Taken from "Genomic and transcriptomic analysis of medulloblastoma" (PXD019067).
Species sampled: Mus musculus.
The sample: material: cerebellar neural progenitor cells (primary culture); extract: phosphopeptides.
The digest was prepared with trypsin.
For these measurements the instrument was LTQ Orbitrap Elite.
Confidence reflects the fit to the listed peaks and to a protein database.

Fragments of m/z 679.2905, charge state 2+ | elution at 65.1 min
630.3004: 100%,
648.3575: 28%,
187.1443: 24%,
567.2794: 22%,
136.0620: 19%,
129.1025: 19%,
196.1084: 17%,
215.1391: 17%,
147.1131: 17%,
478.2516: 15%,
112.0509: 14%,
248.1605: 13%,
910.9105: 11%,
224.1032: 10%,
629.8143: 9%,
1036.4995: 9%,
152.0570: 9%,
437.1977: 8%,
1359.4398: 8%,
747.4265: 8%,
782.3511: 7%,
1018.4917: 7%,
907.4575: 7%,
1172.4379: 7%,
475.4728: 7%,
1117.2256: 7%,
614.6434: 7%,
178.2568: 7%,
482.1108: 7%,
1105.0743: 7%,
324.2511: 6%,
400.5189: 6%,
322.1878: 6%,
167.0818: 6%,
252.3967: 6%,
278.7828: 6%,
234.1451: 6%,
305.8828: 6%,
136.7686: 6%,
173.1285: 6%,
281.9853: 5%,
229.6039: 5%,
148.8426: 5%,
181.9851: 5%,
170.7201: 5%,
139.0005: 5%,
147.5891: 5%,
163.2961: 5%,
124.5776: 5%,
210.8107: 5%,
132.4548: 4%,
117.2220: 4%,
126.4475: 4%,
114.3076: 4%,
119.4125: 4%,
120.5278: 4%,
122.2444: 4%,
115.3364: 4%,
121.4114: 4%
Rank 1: GS(+79.97)PEC(+57.02)VGLTETK
Est. probability: 99%
Not ruled out: none in contention
Chemical formula: C52H89N14O24PS
Monoisotopic mass: 1356.5632 Da
Precursor error: +2.4 ppm
Matched intensity: 51%
Bond coverage: 8 of 11
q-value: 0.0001
Source protein: Stromal interaction molecule 2 (Stim2, P83093)
Position in protein: 649-660
Taxon: Mus musculus
Measured neutral mass: 1356.566 Da
Order not fixed by the main ion series: G1-S2, G7-L8, T9-E10
Fragment ions: 147.1131 (y1), 248.1605 (y2), 478.2516 (y4), 648.3575 (y6), 747.4265 (y7), 907.4575 (y8), 1036.4995 (y9), 567.2794 (y10++), 129.1025 (y1-H2O), 1018.4917 (y9-H2O), 224.1032 (b3-H3PO4), 782.3511 (b8-H3PO4), 630.3004 (precursor-H3PO4++), 187.1443 (internal LT-CO), 215.1391 (internal LT)